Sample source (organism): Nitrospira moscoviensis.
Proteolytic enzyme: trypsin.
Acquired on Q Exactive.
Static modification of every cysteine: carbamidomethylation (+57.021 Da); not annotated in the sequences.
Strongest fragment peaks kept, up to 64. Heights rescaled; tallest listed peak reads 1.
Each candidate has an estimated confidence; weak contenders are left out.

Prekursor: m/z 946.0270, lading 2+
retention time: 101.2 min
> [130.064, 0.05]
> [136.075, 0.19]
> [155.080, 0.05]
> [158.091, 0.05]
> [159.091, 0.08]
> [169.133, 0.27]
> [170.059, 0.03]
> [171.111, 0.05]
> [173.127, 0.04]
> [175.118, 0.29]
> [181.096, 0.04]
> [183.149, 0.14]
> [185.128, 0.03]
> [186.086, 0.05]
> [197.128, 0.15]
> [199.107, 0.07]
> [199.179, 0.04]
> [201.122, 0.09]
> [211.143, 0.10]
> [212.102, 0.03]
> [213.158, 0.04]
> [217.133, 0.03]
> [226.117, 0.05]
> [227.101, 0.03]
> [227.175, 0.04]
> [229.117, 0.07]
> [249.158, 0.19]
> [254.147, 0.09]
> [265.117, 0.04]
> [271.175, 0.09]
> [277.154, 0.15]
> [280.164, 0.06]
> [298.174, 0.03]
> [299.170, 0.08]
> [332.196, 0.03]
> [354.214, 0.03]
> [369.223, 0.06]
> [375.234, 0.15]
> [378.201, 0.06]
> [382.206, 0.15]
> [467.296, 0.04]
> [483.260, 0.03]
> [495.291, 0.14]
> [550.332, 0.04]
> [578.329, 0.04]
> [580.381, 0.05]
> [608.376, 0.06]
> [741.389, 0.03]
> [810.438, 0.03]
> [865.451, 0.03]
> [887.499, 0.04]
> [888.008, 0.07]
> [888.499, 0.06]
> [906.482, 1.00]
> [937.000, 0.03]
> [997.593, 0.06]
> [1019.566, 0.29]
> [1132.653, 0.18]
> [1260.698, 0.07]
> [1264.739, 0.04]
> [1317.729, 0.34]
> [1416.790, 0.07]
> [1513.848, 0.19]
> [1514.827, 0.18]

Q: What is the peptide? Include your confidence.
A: LYTPVGQLLPGMAYLVR
Estimated confidence: secure, 99%

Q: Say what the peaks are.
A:
y1 175.118
y4 550.332
y8 906.482
y9 1019.566
y10 1132.653
y11 1260.698
y12 1317.729
y13 1416.790
y14 1513.848
b2 277.154
b3 378.201
y1-17 158.091
b7-18 741.389
a2 249.158
int. PG 155.080
int. PV-28 169.133
int. TP-28 171.111
int. TP-18 181.096
int. LP-28 183.149
int. GQ 186.086
int. PV 197.128
int. TP 199.107
int. LL-28 199.179
int. LP 211.143
int. LV 213.158
int. LL 227.175
int. PVG 254.147
int. YT 265.117
int. TPV-18 280.164
int. TPV 298.174
int. GQL 299.170
int. PVGQ 382.206
int. PVGQL 495.291
int. PVGQLL 608.376
immonium Y 136.075

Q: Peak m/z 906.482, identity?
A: The ion y8 gives the peak at m/z 906.482; it corresponds to the last 8 residues (PGMAYLVR), charge 1+.

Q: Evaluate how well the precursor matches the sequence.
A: The theoretical m/z is 946.0291, which gives an error of -2.3 ppm.

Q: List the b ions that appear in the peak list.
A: b2 and b3.